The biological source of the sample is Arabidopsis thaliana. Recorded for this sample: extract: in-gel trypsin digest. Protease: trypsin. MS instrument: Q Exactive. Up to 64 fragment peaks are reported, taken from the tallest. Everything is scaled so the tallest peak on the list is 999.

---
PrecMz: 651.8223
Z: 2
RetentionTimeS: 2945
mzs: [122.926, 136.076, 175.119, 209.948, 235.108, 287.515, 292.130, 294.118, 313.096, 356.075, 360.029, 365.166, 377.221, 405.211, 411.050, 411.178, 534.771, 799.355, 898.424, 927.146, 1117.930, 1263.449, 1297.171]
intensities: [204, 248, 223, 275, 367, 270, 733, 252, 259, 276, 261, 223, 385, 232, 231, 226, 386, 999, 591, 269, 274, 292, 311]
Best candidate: YAGLVC[Carbamidomethyl]AQAH[Carbamidomethyl]R (70%)
Matched peaks: 136.08 is Imm-Y; 175.12 is y1; 235.11 is b2; 292.13 is b3; 405.21 is b4; 534.77 is y9^2+; 799.36 is y6; 898.42 is y7